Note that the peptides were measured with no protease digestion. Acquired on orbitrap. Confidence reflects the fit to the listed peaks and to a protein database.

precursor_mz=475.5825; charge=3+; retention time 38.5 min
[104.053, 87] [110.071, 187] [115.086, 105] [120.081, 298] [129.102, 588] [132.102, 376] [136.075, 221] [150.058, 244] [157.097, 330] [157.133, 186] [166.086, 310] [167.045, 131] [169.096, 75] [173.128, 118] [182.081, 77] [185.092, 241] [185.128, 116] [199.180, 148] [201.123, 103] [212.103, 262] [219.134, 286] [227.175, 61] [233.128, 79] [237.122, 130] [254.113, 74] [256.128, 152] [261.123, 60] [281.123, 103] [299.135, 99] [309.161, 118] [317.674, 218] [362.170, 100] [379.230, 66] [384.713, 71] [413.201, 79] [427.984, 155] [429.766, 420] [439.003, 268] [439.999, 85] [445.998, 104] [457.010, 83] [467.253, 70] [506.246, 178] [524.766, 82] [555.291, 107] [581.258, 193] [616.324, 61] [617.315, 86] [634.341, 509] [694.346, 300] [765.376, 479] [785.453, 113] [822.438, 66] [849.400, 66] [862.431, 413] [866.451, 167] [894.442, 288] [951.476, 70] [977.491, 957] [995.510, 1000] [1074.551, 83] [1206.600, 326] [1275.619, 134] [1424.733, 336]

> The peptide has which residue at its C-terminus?
Leucine or isoleucine [L/I].

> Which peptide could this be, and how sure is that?
KPRHDPYTPNSL (99%)

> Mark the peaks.
y1+ at 132.102, y2+ at 219.134, y6+ at 694.346, b5+ at 634.341, b5++ at 317.674, b8+ at 995.510, b10+ at 1206.600, y2-H2O+ at 201.123, y4-NH3+ at 413.201, b5-H2O+ at 616.324, b5-NH3+ at 617.315, b5-NH3++ at 309.161, b8-H2O+ at 977.491, b9-H2O+ at 1074.551, b11-H2O+ at 1275.619, p+ at 1424.733, internal-PN at 212.103, internal-PY-CO at 233.128, internal-PY at 261.123, internal-PNS-H2O at 281.123, internal-PNS at 299.135, internal-PYT at 362.170, internal-PRHD at 506.246, immonium H at 110.071, immonium Y at 136.075
Probable co-eluting peptide: SPAIKDSTM/2 at m/z 475.24, with y1+ at 150.058, b2+ at 185.092, b3+ at 256.128, y5+ at 581.258, y7+ at 765.376, y8+ at 862.431